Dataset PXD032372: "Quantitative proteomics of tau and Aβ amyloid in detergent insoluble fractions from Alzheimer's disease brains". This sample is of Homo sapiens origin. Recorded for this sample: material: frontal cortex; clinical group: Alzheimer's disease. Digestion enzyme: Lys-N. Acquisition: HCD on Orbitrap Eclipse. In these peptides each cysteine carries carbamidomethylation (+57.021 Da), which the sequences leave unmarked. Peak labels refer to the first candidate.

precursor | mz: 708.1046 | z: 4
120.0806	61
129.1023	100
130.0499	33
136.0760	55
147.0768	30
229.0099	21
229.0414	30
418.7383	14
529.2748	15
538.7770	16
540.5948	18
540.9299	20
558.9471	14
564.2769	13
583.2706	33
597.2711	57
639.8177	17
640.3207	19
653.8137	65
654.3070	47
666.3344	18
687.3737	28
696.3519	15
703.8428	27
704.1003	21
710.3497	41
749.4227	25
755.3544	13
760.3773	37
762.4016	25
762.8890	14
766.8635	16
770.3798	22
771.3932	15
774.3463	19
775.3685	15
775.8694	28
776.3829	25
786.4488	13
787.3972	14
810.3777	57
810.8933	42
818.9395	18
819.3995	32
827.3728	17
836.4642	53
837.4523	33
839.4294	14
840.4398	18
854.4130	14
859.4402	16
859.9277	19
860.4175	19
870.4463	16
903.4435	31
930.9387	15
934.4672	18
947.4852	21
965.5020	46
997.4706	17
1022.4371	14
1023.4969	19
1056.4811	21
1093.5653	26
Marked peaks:
ion	m/z
y6	749.42
y7 +S	836.46
y7++	418.74
y8 +E	965.50
y9 +Q	1093.57
y13++	762.40
y14++ +L	818.94
b8	1056.48
b9++ +H	597.27
b10++ +L	653.81
b11++ +L	710.35
b12++ +M	775.87
b13++ +S	819.40
b16++ +VQE	997.47
y8-H2O	947.49
y9-NH3++	538.78
b12-H2O++	766.86
b13-H2O++	810.38
b13-NH3++	810.89
b14-H2O++	859.93
b14-NH3++	860.42
p-NH3++++	703.84
imm(F)	120.08
imm(Y)	136.08
Peptide: KYERDSNYHLLMSVQESLERKFG (good)
PTMs: none
Elemental formula: C124H193N35O39S
Precursor mass error: -0.8 ppm
Backbone bonds with an ion: 10 of 22
From protein: Glutamate dehydrogenase 1, mitochondrial (GLUD1, P00367)
Species: Homo sapiens